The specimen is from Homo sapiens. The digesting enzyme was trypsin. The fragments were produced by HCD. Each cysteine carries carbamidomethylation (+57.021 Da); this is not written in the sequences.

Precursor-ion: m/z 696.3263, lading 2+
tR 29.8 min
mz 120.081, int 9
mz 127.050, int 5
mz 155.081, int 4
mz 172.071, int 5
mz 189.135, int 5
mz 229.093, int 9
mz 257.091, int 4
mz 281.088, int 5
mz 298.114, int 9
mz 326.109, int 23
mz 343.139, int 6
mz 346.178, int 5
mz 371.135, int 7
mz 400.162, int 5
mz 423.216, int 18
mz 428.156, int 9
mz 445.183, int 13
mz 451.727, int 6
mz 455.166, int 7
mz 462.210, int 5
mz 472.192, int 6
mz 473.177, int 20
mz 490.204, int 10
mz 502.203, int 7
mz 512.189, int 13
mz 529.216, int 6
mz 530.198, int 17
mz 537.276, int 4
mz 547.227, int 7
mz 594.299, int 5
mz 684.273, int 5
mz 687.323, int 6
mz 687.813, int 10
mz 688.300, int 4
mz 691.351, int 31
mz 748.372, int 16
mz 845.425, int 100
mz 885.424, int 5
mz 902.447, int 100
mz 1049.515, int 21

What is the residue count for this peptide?
Residue count: 15.

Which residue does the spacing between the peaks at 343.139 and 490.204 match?
The residue mass of phenylalanine (F) is 147.068, which matches the gap of 147.065.

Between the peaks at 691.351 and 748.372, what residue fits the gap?
Measured gap 57.021 versus residue mass 57.021: a match to glycine (G).

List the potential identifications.
GGGGNFGPGPGSNFR[Methyl]
Assignment confidence: 99%
Other contenders: none found

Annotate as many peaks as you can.
- y9, 902.45
- y8, 845.43
- y6, 691.35
- b5-NH3, 326.11
- y10, 1049.52
- b6-NH3, 473.18
- y8++, 423.22
- b7-NH3, 530.20
- y7, 748.37
- b6, 490.20
- p-NH3++, 687.81
- immonium F, 120.08
- b4, 229.09
- b7, 547.23
- p-H2O++, 687.32
- y9++, 451.73
- b7-H2O, 529.22
- b5, 343.14
- b6-H2O, 472.19
- y5, 594.30
- b3, 172.07
- y9-NH3, 885.42
- y1, 189.14
- a6, 462.21
- b9-NH3, 684.27
- GP internal, 155.08
- y4, 537.28